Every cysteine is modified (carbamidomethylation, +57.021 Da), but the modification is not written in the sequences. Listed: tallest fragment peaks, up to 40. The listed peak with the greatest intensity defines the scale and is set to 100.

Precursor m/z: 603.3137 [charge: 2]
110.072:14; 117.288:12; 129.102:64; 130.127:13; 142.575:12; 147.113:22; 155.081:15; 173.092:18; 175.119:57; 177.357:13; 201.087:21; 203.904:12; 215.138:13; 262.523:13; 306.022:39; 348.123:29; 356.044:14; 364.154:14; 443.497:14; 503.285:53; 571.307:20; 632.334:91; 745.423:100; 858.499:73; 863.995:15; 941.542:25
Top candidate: AEM[Oxidation]LLEEAKR
Confidence in the match: almost certain, 99%
Calculated monoisotopic mass: 1204.6122 Da
Explained intensity: 59%
Cleavages seen: 6 of 9
Source protein: Laminin subunit beta-1 (LAMB1, P07942)
Location: 1571-1580
Protein's organism: Homo sapiens
Neutral mass: 1204.613 Da
Order not shown by the fragments: A1-E2, E7-K9
Peak assignments:
110.072:14 <?>; 117.288:12 <?>; 129.102:64 <?>; 130.127:13 <?>; 142.575:12 <?>; 147.113:22 <?>; 155.081:15 <?>; 173.092:18 <a2>; 175.119:57 <y1>; 177.357:13 <?>; 201.087:21 <b2>; 203.904:12 <?>; 215.138:13 <?>; 262.523:13 <?>; 306.022:39 <?>; 348.123:29 <b3>; 356.044:14 <?>; 364.154:14 <?>; 443.497:14 <?>; 503.285:53 <y4>; 571.307:20 <?>; 632.334:91 <y5>; 745.423:100 <y6>; 858.499:73 <y7>; 863.995:15 <?>; 941.542:25 <y8-CH4SO>

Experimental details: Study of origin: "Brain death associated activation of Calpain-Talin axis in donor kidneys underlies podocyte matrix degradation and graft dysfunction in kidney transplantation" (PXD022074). The analysed material came from Homo sapiens. Sample conditions: run type: fraction series; material: kidney cortex biopsy, pooled; fraction: gel slice 05. The proteins were cleaved with trypsin. MS instrument: Q Exactive HF.